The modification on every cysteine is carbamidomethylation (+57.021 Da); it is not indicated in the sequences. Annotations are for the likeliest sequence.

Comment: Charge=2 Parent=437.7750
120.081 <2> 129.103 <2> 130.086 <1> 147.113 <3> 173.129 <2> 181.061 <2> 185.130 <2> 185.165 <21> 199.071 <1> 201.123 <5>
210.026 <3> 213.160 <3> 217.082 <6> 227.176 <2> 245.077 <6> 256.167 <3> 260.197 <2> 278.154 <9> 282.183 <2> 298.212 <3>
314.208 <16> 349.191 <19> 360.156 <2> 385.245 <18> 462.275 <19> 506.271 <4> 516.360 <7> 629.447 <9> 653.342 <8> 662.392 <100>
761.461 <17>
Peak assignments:
129.103 y(1)-H2O
130.086 y(1)-NH3
147.113 y(1)
173.129 internal SI-CO
185.130 internal IA
185.165 a(2)
201.123 internal SI
213.160 b(2)
227.176 internal II
278.154 y(2)
282.183 b(3)-H2O
298.212 internal IIA
314.208 internal SII
349.191 y(3)
385.245 internal SIIA
462.275 y(4)
662.392 y(6)
761.461 y(7)
Peptide call: LVSIIAMK [secure, 99%]
Mods: none
Theoretical neutral mass: 873.5358 Da
Intensity explained: 82%
Backbone bonds with an ion: 6 of 7
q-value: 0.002
Species: Homo sapiens
Observed mass: 873.535 Da
Cleavage: one end was not made by the enzyme

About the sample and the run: This sample is of Homo sapiens origin. Recorded for this sample: clinical group: ovarian cancer metastasis; extract: ECM enrichment, urea solubilization, trypsin digest. Proteolytic enzyme: trypsin. Measured on Q Exactive.